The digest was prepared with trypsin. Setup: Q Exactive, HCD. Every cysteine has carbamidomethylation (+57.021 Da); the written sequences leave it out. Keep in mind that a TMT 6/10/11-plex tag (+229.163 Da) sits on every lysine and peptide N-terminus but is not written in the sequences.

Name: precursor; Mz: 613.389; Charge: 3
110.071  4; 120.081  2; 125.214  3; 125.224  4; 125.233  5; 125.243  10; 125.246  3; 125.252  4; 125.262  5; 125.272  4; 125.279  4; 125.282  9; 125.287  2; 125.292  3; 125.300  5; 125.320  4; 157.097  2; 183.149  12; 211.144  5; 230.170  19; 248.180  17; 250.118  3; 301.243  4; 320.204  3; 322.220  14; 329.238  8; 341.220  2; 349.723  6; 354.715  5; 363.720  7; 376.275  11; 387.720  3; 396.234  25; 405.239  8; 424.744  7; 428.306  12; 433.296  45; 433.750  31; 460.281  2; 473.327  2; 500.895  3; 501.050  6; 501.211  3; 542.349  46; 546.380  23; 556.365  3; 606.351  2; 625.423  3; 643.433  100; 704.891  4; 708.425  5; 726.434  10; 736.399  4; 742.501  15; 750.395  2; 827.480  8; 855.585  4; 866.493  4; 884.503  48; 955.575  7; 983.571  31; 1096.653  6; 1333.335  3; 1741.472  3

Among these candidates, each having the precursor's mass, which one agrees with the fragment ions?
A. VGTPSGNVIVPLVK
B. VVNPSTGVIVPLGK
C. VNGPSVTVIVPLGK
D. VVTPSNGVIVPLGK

Answer B: VVNPSTGVIVPLGK.

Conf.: 99%
Peak annotations: int. GV (157.097); int. PL-CO (183.149); int. PL (211.144); cleaved tag (230.170); a1 (301.243); y4++ (322.220); b1 (329.238); y1 (376.275); b2 (428.306); y2 (433.296); b3 (542.349); y3 (546.380); y4-H2O (625.423); y4 (643.433); b5-H2O (708.425); b5 (726.434); y5 (742.501); b6 (827.480); y6 (855.585); b7-H2O (866.493); b7 (884.503); a8 (955.575); b8 (983.571); b9 (1096.653)